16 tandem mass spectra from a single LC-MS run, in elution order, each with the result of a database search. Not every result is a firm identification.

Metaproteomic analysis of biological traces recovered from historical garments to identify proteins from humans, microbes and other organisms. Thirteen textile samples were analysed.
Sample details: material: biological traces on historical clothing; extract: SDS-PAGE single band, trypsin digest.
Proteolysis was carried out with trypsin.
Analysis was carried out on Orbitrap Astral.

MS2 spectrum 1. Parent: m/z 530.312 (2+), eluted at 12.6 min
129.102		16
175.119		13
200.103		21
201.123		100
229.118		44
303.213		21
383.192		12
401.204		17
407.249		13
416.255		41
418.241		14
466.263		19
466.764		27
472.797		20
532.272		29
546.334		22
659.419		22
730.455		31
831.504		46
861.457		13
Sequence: DITALKDRK
Posterior probability: 99%
Other contenders: none
Mods: none | Molecular formula: C45H82N14O15 | Intensity explained: 78% | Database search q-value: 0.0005 | Order not shown by the fragments: R8-K9
Peak annotations: y1-H2O (129.102) | a2 (201.123) | b2 (229.118) | y2 (303.213) | b4-H2O (383.192) | b4 (401.204) | y7-H2O++ (407.249) | y7++ (416.255) | y3 (418.241) | y8++ (472.797) | y4 (546.334) | y5 (659.419) | y6 (730.455) | y7 (831.504)

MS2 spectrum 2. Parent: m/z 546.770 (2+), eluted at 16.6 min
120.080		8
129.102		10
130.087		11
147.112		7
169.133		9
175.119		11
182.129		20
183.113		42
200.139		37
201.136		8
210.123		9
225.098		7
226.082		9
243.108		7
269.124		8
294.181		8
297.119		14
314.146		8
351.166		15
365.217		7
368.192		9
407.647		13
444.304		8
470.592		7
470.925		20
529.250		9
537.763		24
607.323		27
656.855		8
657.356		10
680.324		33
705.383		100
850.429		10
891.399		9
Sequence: QNAVADEAFK
Posterior probability: 99%
Other contenders: none
Mods: none | Molecular formula: C47H73N13O17 | Intensity explained: 30% | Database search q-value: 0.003 | Order not shown by the fragments: Q1-N2, A5-E7
Peak annotations: imm F (120.080) | y1-H2O (129.102) | y1-NH3 (130.087) | y1 (147.112) | b2-H2O (225.098) | b2-NH3 (226.082) | b2 (243.108) | y2 (294.181) | b3-NH3 (297.119) | b3 (314.146) | y3 (365.217) | parent-H2O++ (537.763) | y6 (680.324) | y8 (850.429)

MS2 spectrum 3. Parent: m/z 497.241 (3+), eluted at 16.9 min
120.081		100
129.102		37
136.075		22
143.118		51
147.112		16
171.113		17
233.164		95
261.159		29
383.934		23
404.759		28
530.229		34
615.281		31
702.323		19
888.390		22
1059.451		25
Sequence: FIAVGNDAEAM(ox)AHK
Posterior probability: 90%
Other contenders: none
Mods: oxidation on M11 | Molecular formula: C64H100N18O21S | Intensity explained: 87% | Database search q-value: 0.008 | Order not shown by the fragments: F1-I2, A3-V4, G5-N6, D7-A8, E9-H13
Peak annotations: imm F (120.081) | y1-H2O (129.102) | int. AV-CO (143.118) | y1 (147.112) | int. AV (171.113) | a2 (233.164) | b2 (261.159) | y10++ (530.229) | y12++ (615.281) | y6 (702.323) | y8 (888.390) | y10 (1059.451)

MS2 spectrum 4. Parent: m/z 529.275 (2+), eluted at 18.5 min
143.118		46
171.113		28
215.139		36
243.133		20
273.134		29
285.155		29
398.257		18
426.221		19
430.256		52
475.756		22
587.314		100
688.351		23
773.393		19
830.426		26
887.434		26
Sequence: GIGGWDPSIR
Posterior probability: 90%
Other contenders: none
Mods: none | Molecular formula: C47H72N14O14 | Intensity explained: 50% | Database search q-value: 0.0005 | Order not shown by the fragments: G1-I2, D6-R10
Peak annotations: a2 (143.118) | b2 (171.113) | b4 (285.155) | y5 (587.314) | y6 (773.393) | y8 (887.434)

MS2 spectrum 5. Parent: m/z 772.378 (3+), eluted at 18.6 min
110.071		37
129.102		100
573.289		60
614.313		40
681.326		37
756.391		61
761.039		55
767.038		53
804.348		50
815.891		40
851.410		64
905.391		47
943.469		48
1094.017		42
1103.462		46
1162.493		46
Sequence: KADDALAAAQKAQQTADEANER
Posterior probability: 90%
Other contenders: none
Mods: none | Molecular formula: C93H155N31O38 | Intensity explained: 47% | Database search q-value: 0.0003 | Order not shown by the fragments: A2-D4, A5-L6, A9-Q14, A16-R22
Peak annotations: b6 (614.313) | b8 (756.391) | y7 (804.348) | y15++ (815.891) | y16++ (851.410) | y8 (905.391) | y18++ (943.469) | y21++ (1094.017)

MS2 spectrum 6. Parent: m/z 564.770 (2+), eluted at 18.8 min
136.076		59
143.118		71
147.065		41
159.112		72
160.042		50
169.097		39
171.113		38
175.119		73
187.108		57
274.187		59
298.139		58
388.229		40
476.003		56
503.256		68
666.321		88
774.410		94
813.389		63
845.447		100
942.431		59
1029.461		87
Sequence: VSEFYDNVR
Posterior probability: 99%
Other contenders: none
Mods: none | Molecular formula: C50H73N13O17 | Intensity explained: 65% | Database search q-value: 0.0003 | Order not shown by the fragments: none
Peak annotations: imm Y (136.076) | a2 (159.112) | b2-H2O (169.097) | y1 (175.119) | b2 (187.108) | y2 (274.187) | b3-H2O (298.139) | y3 (388.229) | y4 (503.256) | y5 (666.321) | y6 (813.389) | y7 (942.431) | y8 (1029.461)

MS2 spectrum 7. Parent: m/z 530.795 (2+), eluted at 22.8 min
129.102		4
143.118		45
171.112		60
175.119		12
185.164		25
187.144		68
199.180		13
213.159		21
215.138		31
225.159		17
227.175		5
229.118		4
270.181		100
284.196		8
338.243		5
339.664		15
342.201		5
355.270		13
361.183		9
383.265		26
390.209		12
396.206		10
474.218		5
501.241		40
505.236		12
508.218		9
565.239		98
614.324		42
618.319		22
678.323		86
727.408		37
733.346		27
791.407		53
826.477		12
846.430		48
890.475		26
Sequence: GIVLIGM(ox)GER
Posterior probability: 99%
Other contenders: none
Mods: oxidation on M7 | Molecular formula: C45H81N13O14S | Intensity explained: 75% | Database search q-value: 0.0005 | Order not shown by the fragments: G1-I2, G8-E9
Peak annotations: a2 (143.118) | b2 (171.112) | y1 (175.119) | int. IV-CO (185.164) | int. LI-CO (199.180) | int. IV (213.159) | int. LI (227.175) | b3 (270.181) | int. LIG (284.196) | y6++ (339.664) | a4 (355.270) | y3 (361.183) | b4 (383.265) | y7++ (396.206) | y5-CH4SO (501.241) | y4 (508.218) | y5 (565.239) | y6-CH4SO (614.324) | y6 (678.323) | y7-CH4SO (727.408) | y7 (791.407) | y8-CH4SO (826.477) | y8 (890.475)
Probably co-isolated: TLLDIDNTR (2+, m/z 530.78): b2 (215.138) | y3 (390.209) | y4 (505.236) | y5 (618.319) | y6 (733.346) | y7 (846.430)

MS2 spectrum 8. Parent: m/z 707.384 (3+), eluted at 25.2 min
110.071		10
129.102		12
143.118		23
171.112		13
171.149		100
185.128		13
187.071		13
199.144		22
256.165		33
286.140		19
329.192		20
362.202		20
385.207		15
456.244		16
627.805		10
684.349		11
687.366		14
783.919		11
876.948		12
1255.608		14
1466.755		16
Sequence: VVGIDAVVLSTQHNPEVSQK
Posterior probability: 90%
Other contenders: none
Mods: none | Molecular formula: C92H154N26O31 | Intensity explained: 79% | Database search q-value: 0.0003 | Order not shown by the fragments: I4-V7, S10-N14, P15-V17, S18-K20
Peak annotations: imm H (110.071) | y1-H2O (129.102) | int. GI-CO (143.118) | int. GI (171.112) | a2 (171.149) | int. DA (187.071) | b2 (199.144) | b3 (256.165) | int. GID (286.140) | y3 (362.202) | int. VGID (385.207) | y11++ (627.805) | y12++ (684.349) | y6 (687.366) | y13 (1466.755)

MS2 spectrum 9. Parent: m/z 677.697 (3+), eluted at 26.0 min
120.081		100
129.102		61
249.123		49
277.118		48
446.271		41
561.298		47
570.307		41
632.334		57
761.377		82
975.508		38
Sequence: FEAGVVKDPITIEADATVR
Posterior probability: 90%
Other contenders: none
Mods: none | Molecular formula: C90H147N23O30 | Intensity explained: 89% | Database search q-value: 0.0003 | Order not shown by the fragments: F1-E2, A3-I10, T11-I12, A16-R19
Peak annotations: imm F (120.081) | a2 (249.123) | b2 (277.118) | y4 (446.271) | y5 (561.298) | b11-H2O++ (570.307) | y6 (632.334) | y7 (761.377) | y9 (975.508)

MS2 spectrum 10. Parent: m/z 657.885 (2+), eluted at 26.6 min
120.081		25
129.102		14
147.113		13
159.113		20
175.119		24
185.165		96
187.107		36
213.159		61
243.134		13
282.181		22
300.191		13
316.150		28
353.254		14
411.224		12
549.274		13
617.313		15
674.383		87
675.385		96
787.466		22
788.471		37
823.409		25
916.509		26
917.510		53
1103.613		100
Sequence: LVSVELPTTISR
Posterior probability: 99%
Other contenders: none
Mods: none | Molecular formula: C58H103N15O19 | Intensity explained: 52% | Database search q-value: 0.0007 | Order not shown by the fragments: L1-V2, P7-S11
Peak annotations: int. VS-CO (159.113) | y1 (175.119) | a2 (185.165) | int. VS (187.107) | b2 (213.159) | int. EL (243.134) | b3-H2O (282.181) | b3 (300.191) | int. SVE (316.150) | y6 (674.383) | y7 (787.466) | y8 (916.509)

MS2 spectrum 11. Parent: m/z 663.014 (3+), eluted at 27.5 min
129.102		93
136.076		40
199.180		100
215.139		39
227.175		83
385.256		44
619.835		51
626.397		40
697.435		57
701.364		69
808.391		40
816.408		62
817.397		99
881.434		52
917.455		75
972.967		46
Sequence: ILEETYGEFAHAAVAPLR
Posterior probability: 90%
Other contenders: none
Mods: none | Molecular formula: C91H139N23O27 | Intensity explained: 55% | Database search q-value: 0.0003 | Order not shown by the fragments: E4-T5, G7-H11, A13-A15, P16-R18
Peak annotations: imm Y (136.076) | a2 (199.180) | b2 (227.175) | y3 (385.256) | y12++ (619.835) | y6 (626.397) | y7 (697.435) | y13++ (701.364) | y15++ (816.408)

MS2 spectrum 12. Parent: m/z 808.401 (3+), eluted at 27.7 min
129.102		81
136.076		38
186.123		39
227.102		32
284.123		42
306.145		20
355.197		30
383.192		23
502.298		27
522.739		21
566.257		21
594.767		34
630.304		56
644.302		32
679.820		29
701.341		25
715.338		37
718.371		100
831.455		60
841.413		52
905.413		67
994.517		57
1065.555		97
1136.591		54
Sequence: KGDKGM(ox)NASPEGVAAYLSENAGKL
Posterior probability: 90%
Other contenders: none
Mods: oxidation on M6 | Molecular formula: C102H167N29O37S | Intensity explained: 82% | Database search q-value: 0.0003 | Order not shown by the fragments: K1-G2, D3-S9, P10-E11, S18-E19, N20-L24
Peak annotations: imm Y (136.076) | b2 (186.123) | int. PE (227.102) | b3-NH3 (284.123) | int. AAY (306.145) | int. PEGV (383.192) | y5 (502.298) | b11++ (566.257) | b12++ (594.767) | b13++ (644.302) | b14++ (679.820) | y7-NH3 (701.341) | b15++ (715.338) | y7 (718.371) | y8 (831.455) | b9-CH4SO (841.413) | b9 (905.413) | y9 (994.517) | y10 (1065.555) | y11 (1136.591)

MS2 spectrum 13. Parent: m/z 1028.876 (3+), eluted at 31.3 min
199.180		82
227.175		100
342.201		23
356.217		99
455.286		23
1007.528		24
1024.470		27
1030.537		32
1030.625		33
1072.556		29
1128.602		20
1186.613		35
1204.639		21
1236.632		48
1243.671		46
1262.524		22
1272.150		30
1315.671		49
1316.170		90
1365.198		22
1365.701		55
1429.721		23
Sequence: ILEVSATDIENTQLEGKPLTDLLM(ox)APTR
Posterior probability: 90%
Other contenders: none
Mods: oxidation on M24 | Molecular formula: C133H226N34O47S | Intensity explained: 81% | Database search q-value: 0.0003 | Order not shown by the fragments: T7-D8, I9-E10, N11-K17, P18-R28
Peak annotations: a2 (199.180) | b2 (227.175) | int. LEV (342.201) | b3 (356.217) | b4 (455.286) | y18++ (1007.528) | y20++ (1128.602) | y22-CH4SO++ (1204.639) | y22++ (1236.632) | y11 (1243.671) | y23++ (1272.150) | y24++ (1315.671) | y24++ M+1 (1316.170) | y25++ (1365.198) | y25++ M+1 (1365.701) | y26++ (1429.721)

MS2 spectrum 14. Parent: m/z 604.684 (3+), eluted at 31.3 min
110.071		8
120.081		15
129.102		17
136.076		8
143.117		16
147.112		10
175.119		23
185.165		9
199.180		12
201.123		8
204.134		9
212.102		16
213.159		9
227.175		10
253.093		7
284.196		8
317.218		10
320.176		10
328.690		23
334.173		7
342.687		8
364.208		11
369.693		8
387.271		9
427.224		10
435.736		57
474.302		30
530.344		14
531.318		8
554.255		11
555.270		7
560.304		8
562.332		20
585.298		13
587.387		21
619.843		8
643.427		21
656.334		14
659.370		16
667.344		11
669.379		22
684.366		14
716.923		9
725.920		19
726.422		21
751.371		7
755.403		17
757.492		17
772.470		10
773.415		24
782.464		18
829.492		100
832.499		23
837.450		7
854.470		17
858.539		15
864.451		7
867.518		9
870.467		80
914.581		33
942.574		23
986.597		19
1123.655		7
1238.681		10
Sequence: RILFLEGIPNVQDLGK
Posterior probability: 70%
Other contenders: RILFLEGLPNVQDLGK (25%)
Peak annotations under the best match: imm F (120.081) | y1-H2O (129.102) | y1 (147.112) | y2 (204.134) | y3 (317.218) | y8-NH3++ (427.224) | y8++ (435.736) | b4 (530.344) | int. PNVQD (554.255) | y5 (560.304) | b5 (643.427) | y6 (659.370) | int. PNVQDL (667.344) | y7-H2O (755.403) | b6 (772.470) | y7 (773.415) | b7 (829.492) | y8 (870.467) | a8 (914.581) | b8 (942.574)
Probably co-isolated: LDKNNVAVLLVDHQTGLLSLVR (4+, m/z 605.10): y1 (175.119) | y3 (387.271) | y4 (474.302) | b5 (585.298) | y5 (587.387) | b6 (684.366) | y7 (757.492) | b8 (854.470) | y8 (858.539) | y9 (986.597) | y10 (1123.655) | y11 (1238.681)

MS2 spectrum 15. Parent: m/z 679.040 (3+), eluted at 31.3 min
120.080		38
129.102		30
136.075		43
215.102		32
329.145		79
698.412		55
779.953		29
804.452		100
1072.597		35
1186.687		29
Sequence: VDNVPDPIIKEADDIILR
Posterior probability: 90%
Other contenders: none
Mods: none | Molecular formula: C90H151N23O30 | Intensity explained: 64% | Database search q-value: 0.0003 | Order not shown by the fragments: V1-D2, P5-D6, P7-I9, K10-R18
Peak annotations: b2 (215.102) | b3 (329.145) | y12++ (698.412) | y14++ (804.452) | y9 (1072.597)

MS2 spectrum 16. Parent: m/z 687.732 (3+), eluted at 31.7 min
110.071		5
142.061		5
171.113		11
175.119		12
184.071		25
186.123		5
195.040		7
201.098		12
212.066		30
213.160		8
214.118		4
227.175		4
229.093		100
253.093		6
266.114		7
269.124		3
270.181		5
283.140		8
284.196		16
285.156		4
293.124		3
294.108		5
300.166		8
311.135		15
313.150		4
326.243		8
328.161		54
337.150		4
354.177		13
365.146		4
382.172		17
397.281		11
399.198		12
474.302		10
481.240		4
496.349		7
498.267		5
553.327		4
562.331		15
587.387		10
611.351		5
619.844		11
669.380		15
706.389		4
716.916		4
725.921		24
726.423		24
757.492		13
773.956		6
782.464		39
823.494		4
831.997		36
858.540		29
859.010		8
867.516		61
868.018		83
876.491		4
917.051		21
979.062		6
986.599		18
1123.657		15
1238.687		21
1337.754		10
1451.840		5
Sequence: NNVAVLLVDHQTGLLSLVR
Posterior probability: 99%
Other contenders: none
Mods: none | Molecular formula: C91H157N27O27 | Intensity explained: 88% | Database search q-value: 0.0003 | Order not shown by the fragments: G13-L14, S16-V18
Peak annotations: imm H (110.071) | int. VA (171.113) | y1 (175.119) | int. NV-CO (186.123) | a2 (201.098) | b2-NH3 (212.066) | int. VL (213.160) | int. NV (214.118) | int. LL (227.175) | b2 (229.093) | int. DH (253.093) | int. VAV (270.181) | int. AVL (284.196) | int. NVA (285.156) | a3 (300.166) | b3-NH3 (311.135) | int. VLL (326.243) | b3 (328.161) | b4-NH3 (382.172) | int. AVLL (397.281) | b4 (399.198) | y4 (474.302) | b5-NH3 (481.240) | b5 (498.267) | y10-H2O++ (553.327) | y10++ (562.331) | y5 (587.387) | b6 (611.351) | y11++ (619.844) | y12++ (669.380) | y13-H2O++ (716.916) | y13++ (725.921) | y13++ M+1 (726.423) | y7 (757.492) | y14-NH3++ (773.956) | y14++ (782.464) | y15++ (831.997) | y8 (858.540) | y16-NH3++ (859.010) | y16++ (867.516) | y16++ M+1 (868.018) | y17++ (917.051) | y9 (986.599) | y10 (1123.657) | y11 (1238.687) | y12 (1337.754)